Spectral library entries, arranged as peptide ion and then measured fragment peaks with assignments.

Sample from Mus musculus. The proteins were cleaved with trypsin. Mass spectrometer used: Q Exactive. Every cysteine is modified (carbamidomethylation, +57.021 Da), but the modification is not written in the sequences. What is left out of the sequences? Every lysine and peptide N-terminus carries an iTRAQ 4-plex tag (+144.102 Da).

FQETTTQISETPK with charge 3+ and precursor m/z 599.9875
101.071;57 = Imm-Q | 102.055;20 = Imm-E | 110.071;25 | 119.082;22 | 136.076;16
145.109;102 = cleaved tag | 167.082;55 | 171.077;26 | 175.119;53 | 183.149;42
185.092;59 | 189.087;33 = internal SE-CO | 194.638;67 = y2++ | 197.129;27 | 199.071;56 = internal SE-H2O
201.123;21 = internal IS | 202.130;25 | 211.144;49 | 212.103;30 = internal TQ-H2O | 213.087;22
214.155;20 | 217.082;80 = internal SE | 228.182;38 | 230.114;66 = internal TQ | 270.144;18
282.181;44 | 291.215;320 = y1+ | 292.178;56 = b1+ | 298.140;22 | 300.119;19 = internal SET-H2O
301.200;22 | 302.664;34 | 305.176;28 | 311.170;16 | 311.669;16
312.155;23 | 316.662;21 | 318.130;27 = internal SET | 325.667;35 | 333.171;32
358.180;74 | 367.185;70 | 370.257;27 = y2-H2O+ | 378.246;17 | 387.265;31
388.268;999 = y2+ | 394.708;27 | 399.700;17 | 408.704;153 | 416.262;15
417.217;50 | 417.709;95 | 420.236;111 = b2+ | 445.287;37 | 453.295;18
459.304;18 | 462.268;19 | 471.306;61 = y3-H2O+ | 472.733;39 | 487.301;35
489.316;167 = y3+ | 521.283;41 = a3+ | 547.284;29 | 549.279;276 = b3+ | 566.328;22
582.337;37 | 606.297;31 | 618.358;57 = y4+ | 619.304;26 | 632.317;139 = b4-H2O+
650.327;189 = b4+ | 676.325;22 | 687.380;70 = y5-H2O+ | 689.336;47 | 705.391;300 = y5+
707.342;26 | 715.354;111 | 723.381;17 = a5+ | 733.365;167 = b5-H2O+ | 751.375;116 = b5+
770.422;25 | 790.385;43 | 800.466;21 = y6-H2O+ | 804.385;43 | 808.391;17
816.401;120 | 818.477;73 = y6+ | 832.417;22 | 834.412;138 = b6-H2O+ | 851.438;27
852.427;46 = b6+ | 867.470;78 | 869.449;65 | 903.453;35 | 917.468;25
962.471;76 = b7-H2O+ | 980.481;95 = b7+ | 988.509;40 | 1054.483;27 | 1055.532;24
How sure: firm

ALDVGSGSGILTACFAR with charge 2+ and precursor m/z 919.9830
100.188;24 | 103.429;24 | 103.857;22 | 110.071;55 | 112.087;33 = Imm-R-NH3
120.081;92 = Imm-F | 125.180;31 | 126.055;65 | 133.043;91 = Imm-C(cam) | 136.075;110
137.244;34 | 138.055;89 | 145.109;233 = cleaved tag | 158.092;74 = y1-NH3+ | 159.092;58
160.604;35 | 161.104;42 | 175.119;497 = y1+ | 188.151;122 = a1+ | 201.123;47
204.087;44 | 205.126;44 | 216.146;259 = b1+ | 228.703;37 | 232.139;74
246.156;47 = y2+ | 284.215;45 | 288.202;47 | 291.216;116 | 297.446;40
315.773;42 | 329.231;101 = b2+ | 340.157;47 | 357.935;47 | 389.177;66
393.224;64 = y3+ | 403.246;40 | 444.257;999 = b3+ | 461.232;45 | 462.242;78
466.250;171 | 477.135;74 | 518.218;62 | 538.235;132 | 543.326;94 = b4+
554.293;66 | 600.347;49 = b5+ | 624.293;72 = y5+ | 641.748;50 | 662.353;74
750.450;84 | 870.436;63 = b9-H2O+ | 910.464;53 | 1002.264;41 | 1008.530;99 = y9+
1088.517;73 | 1095.568;49 = y10+ | 1120.607;52 | 1152.588;101 = y11+ | 1239.623;98 = y12+
1296.636;278 = y13+ | 1300.713;56 | 1395.700;133 = y14+ | 1510.720;86 = y15+ | 1511.745;64
1623.831;61 | 1694.854;77
How sure: firm

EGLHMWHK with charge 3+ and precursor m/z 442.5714
102.055;36 = Imm-E | 104.053;84 = Imm-M | 110.071;823 = Imm-H | 120.081;311 | 130.066;34
136.076;200 | 145.061;26 | 145.109;271 = cleaved tag | 145.114;61 | 156.077;62
158.092;78 | 159.092;330 = Imm-W | 163.071;84 | 163.118;134 | 163.124;43
169.134;33 | 170.060;30 | 175.119;226 | 189.087;29 | 193.109;28
199.072;26 | 214.641;202 = y2++ | 215.140;41 = y2++ isotope | 224.118;26 | 228.183;63
230.198;26 | 235.144;64 | 245.124;76 | 246.157;35 = a1+ | 246.193;68
258.193;38 | 262.151;33 | 263.139;73 | 269.107;31 = internal HM | 273.168;32
274.152;55 = b1+ | 277.164;220 | 280.178;37 | 289.212;43 | 290.132;61
290.161;30 | 291.163;164 = b4++ | 291.215;999 = y1+ | 292.178;74 | 297.660;44
299.167;92 = y3-NH3++ | 301.199;64 | 305.656;28 | 307.680;29 = y3++ | 308.172;119 = internal GLH
324.146;44 = internal WH | 331.174;138 = b2+ | 344.205;28 | 346.172;66 | 348.236;81
358.184;34 | 362.252;28 | 363.199;31 | 364.719;123 | 378.247;32
378.716;76 | 390.284;119 | 391.247;26 | 407.242;60 | 410.264;63 = y2-H2O+
416.263;430 = a3+ | 428.274;472 = y2+ | 429.258;65 | 439.240;30 | 444.258;721 = b3+
457.253;82 | 459.253;27 | 461.320;35 | 476.284;79 | 487.336;104
506.274;122 | 520.327;33 | 525.316;26 | 553.322;250 = a4+ | 566.318;115
575.296;66 | 575.352;125 | 576.354;147 | 581.317;290 = b4+ | 590.307;39
592.293;32 | 593.304;56 | 594.312;75 | 597.329;34 = y3-NH3+ | 610.307;48
614.353;97 = y3+ | 642.393;42 | 684.362;26 = a5+ | 695.390;32 | 712.357;27 = b5+
721.405;35 | 738.415;251 | 739.418;572 | 741.461;60 | 745.394;43 = y4+
How sure: firm

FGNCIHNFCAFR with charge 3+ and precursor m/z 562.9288
110.071;999 = Imm-H | 120.081;266 = Imm-F | 130.065;40 | 133.043;217 = Imm-C(cam) | 136.076;124
145.109;317 = cleaved tag | 158.093;89 = y1-NH3+ | 159.092;138 | 163.118;45 | 175.119;328 = y1+
183.150;29 | 190.098;41 | 207.088;36 | 228.182;33 | 232.075;43 = internal CA
232.125;34 | 232.142;42 | 234.124;76 = internal NF-CO | 240.638;52 | 246.127;35
248.155;64 | 252.109;117 = internal HN | 258.193;33 | 262.118;52 = internal NF | 264.183;35 = a1+
266.636;30 | 276.150;123 | 288.135;49 | 291.215;305 | 292.178;86 = b1+
305.161;97 = y2-NH3+ | 308.107;36 = internal FC | 312.140;47 | 319.140;37 | 322.187;61 = y2+
331.141;29 | 332.103;53 = internal GNC | 336.167;42 | 348.237;29 | 349.199;43 = b2+
376.198;48 = y3-NH3+ | 378.247;39 | 379.143;78 = internal FCA | 381.167;30 | 388.162;30 = internal NCI
388.268;51 | 393.225;105 = y3+ | 399.177;35 = y6-NH3++ | 402.178;36 | 402.246;30
404.299;50 | 416.264;43 | 422.150;72 = internal NFC | 423.215;124 | 435.246;67 = a3+
437.212;125 = b6++ | 462.247;29 | 463.243;516 = b3+ | 467.704;44 = y7-NH3++ | 472.289;39
476.217;78 = y7++ | 479.171;32 | 480.269;249 | 488.268;52 | 491.296;34
493.188;31 = internal NFCA | 494.233;154 = b7++ | 501.285;57 | 517.384;29 | 520.360;37
532.264;466 | 536.230;62 = y4-NH3+ | 553.256;208 = y4+ | 567.767;57 = b8++ | 595.279;347 = a4+
602.282;37 | 606.247;44 = b4-NH3+ | 609.306;38 | 622.275;28 | 623.274;680 = b4+
625.272;45 | 633.787;28 | 645.349;156 | 683.298;35 = b10++ | 700.324;409 = y5+
708.364;135 = a5+ | 710.307;44 | 736.358;233 = b5+ | 780.315;39 | 797.342;151 = y6-NH3+
814.367;785 = y6+ | 817.400;35 | 825.338;68 | 868.526;131 | 934.400;95 = y7-NH3+
951.426;407 = y7+ | 962.395;65 | 965.399;29 | 981.591;47 | 1064.509;44 = y8+
How sure: firm